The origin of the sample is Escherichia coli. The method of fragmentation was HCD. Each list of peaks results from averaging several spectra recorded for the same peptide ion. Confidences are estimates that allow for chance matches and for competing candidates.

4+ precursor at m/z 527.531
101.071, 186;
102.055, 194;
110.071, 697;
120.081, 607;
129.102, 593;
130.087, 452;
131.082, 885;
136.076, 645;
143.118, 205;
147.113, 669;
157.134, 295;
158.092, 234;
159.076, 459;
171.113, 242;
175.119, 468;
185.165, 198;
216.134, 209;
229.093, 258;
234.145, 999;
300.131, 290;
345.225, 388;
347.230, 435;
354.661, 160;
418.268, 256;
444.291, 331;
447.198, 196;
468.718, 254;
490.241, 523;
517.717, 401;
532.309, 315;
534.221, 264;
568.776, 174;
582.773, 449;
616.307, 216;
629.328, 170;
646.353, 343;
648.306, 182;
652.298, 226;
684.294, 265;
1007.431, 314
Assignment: SALGTLNEQDLLALNNALSK plus a sodium ion in place of a proton (+21.982 Da), site not determined (confidence 90%)
Marked peaks: 234.145 [y2], 131.082 [a2], 147.113 [y1], 129.102 [y1-18], 159.076 [b2], 130.087 [y1-17], 347.230 [y3], 646.353 [y6], 532.309 [y5], 300.131 [int(NNA)], 418.268 [y4], 216.134 [y2-18], 101.071 [imm. Q], 629.328 [y6-17]